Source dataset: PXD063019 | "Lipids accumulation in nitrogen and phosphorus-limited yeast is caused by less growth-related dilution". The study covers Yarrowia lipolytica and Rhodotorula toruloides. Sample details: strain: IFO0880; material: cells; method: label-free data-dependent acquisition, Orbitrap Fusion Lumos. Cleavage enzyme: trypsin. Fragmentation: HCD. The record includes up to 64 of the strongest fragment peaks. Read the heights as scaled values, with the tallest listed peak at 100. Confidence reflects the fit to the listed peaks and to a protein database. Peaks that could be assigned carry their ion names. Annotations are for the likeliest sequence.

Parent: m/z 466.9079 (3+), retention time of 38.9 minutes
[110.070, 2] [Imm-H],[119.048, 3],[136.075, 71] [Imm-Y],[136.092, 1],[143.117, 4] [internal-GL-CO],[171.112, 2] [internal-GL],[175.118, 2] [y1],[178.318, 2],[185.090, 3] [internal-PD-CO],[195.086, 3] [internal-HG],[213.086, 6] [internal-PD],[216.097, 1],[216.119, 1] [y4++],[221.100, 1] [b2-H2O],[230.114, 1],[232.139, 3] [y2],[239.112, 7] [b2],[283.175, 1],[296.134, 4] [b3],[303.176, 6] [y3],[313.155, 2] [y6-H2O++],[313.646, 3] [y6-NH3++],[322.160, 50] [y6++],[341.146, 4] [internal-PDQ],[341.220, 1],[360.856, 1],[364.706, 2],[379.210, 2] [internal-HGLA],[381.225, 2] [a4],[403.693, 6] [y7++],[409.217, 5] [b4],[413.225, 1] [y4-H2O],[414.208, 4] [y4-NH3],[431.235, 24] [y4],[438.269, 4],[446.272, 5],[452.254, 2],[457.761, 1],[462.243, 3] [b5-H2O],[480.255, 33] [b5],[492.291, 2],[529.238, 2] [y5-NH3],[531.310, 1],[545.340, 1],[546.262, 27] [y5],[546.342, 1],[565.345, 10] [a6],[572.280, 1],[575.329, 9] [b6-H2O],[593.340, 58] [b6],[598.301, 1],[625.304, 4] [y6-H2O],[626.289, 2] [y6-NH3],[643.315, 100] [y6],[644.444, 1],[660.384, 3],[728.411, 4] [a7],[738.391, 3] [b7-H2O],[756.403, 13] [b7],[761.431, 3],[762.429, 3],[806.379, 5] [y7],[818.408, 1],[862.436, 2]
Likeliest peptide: THGLAIYPDQAGR, confident, 99%
Mods: none; Elemental formula: C61H95N19O19; Error: -2.3 ppm; Backbone bonds with an ion: 11 of 12; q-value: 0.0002; Precursor neutral mass: 1397.702 Da; Residues the ladder does not order: T1-H2